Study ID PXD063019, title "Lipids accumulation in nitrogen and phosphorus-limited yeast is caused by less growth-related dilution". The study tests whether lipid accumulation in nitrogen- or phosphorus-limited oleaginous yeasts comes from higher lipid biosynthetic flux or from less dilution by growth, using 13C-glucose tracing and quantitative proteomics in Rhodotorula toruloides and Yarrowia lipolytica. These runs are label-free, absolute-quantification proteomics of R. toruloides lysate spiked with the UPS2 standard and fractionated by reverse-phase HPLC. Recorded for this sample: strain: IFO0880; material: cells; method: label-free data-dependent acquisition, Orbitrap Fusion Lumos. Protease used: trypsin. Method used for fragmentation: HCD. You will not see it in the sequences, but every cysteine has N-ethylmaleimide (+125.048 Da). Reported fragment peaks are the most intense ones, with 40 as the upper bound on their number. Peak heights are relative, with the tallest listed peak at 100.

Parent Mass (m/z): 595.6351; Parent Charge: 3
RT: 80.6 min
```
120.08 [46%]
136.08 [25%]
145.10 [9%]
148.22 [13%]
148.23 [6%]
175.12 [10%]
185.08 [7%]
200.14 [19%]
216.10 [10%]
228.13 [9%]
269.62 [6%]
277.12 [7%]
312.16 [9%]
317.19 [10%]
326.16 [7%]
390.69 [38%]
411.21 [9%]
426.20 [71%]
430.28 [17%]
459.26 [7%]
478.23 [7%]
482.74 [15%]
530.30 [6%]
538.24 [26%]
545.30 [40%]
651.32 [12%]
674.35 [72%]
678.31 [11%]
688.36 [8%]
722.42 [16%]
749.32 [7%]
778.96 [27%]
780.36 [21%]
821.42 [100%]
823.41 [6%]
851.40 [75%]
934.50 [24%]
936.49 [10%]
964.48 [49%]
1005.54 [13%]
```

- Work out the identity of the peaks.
  y1 +R (175.12) | y3 +AA (317.19) | y4 +L (430.28) | y5 +D (545.30) | y6 +E (674.35) | y7 +F (821.42) | y7++ (411.21) | y8 +L (934.50) | y9 +A (1005.54) | b4 (538.24) | b4++ (269.62) | b5 +I (651.32) | b5++ (326.16) | b6 +E (780.36) | b6++ (390.69) | b7 +A (851.40) | b7++ (426.20) | b8 +L (964.48) | b8++ (482.74) | b11++ +FED (678.31) | a7 (823.41) | a8 (936.49) | int. FE (277.12) | immonium F (120.08)

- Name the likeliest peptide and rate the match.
  RHDEIEALFEDLAAR, 99%

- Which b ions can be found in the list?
  b4, b5, b6, b7, b8 and b11.

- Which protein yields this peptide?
  Pheromone-processing carboxypeptidase KEX1 (Rt10032_c19g6174, A0A511KP58, Rhodotorula toruloides), residues 1427 to 1441 (shared; other genes: 2).

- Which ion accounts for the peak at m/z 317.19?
  The m/z 317.19 peak is y3, meaning the last 3 residues (AAR), charge 1+.

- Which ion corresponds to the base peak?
  The ion at m/z 821.42 is y7, corresponding to the last 7 residues (FEDLAAR), charge 1+.